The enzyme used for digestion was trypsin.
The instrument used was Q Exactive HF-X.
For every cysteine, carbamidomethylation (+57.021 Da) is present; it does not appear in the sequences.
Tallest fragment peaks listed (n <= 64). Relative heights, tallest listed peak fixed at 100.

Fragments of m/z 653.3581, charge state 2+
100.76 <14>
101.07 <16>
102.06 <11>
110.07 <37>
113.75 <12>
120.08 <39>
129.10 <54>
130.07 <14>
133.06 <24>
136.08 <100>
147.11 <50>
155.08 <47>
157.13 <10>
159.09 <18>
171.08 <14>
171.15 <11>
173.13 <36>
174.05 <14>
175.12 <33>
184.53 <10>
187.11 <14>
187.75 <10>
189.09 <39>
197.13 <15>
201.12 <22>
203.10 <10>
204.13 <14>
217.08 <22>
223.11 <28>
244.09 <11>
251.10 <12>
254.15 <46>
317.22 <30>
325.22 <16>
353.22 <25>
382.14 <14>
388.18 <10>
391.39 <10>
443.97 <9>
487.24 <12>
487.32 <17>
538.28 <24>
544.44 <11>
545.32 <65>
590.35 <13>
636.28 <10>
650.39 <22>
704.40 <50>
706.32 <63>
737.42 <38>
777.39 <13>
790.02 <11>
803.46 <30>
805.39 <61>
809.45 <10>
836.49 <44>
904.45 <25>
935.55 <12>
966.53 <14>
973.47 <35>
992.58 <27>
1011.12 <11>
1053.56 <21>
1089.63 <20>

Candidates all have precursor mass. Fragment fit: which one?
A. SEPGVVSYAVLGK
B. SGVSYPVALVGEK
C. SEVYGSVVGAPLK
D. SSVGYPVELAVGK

(A)
Number of matched b and y ions: 12 for A, 1 for B, 4 for C and 3 for D.

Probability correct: 0.99
Interpreted peaks: 102.06 [imm(E)] | 129.10 [y1-18] | 136.08 [imm(Y)] | 147.11 [y1] | 187.11 [y2-17] | 189.09 [a2] | 204.13 [y2] | 217.08 [b2] | 254.15 [PGV internal] | 317.22 [y3] | 353.22 [PGVV internal] | 487.32 [y5] | 545.32 [y11^2+] | 650.39 [y6] | 737.42 [y7] | 836.49 [y8] | 935.55 [y9] | 992.58 [y10] | 1089.63 [y11]